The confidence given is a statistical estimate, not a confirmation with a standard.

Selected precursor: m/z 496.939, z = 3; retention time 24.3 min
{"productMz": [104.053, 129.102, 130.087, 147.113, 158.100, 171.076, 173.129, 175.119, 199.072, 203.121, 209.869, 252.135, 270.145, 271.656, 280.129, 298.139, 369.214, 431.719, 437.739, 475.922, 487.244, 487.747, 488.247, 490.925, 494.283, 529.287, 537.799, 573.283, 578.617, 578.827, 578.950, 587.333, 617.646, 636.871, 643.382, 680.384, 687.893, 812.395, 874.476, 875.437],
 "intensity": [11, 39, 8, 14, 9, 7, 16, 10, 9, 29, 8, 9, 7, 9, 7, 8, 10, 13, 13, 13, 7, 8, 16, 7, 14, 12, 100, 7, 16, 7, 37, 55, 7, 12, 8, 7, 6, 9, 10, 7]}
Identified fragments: y1-H2O (129.102), y1-NH3 (130.087), y1 (147.113), b2-H2O (199.072), b3-H2O (298.139), y7++ (437.739), y8++ (494.283), y9-NH3++ (529.287), y9++ (537.799), y10++ (587.333), y11++ (636.871), y12++ (680.384), y7 (874.476)
Call: ESVVSINKQDNKK (confident)
PTMs: none
Molecular formula: C62H109N19O23
Calculated mass: 1487.7944 Da
Matched intensity: 50%
Backbone bonds with an ion: 7 of 12
Taxon: Homo sapiens
Precursor neutral mass: 1487.795 Da
Order not fixed by the main ion series: N7-K12

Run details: Species: Homo sapiens. Sample details: material: cultured breast cancer cells. Enzymatic digestion was performed using trypsin. Note that fragmentation was by HCD.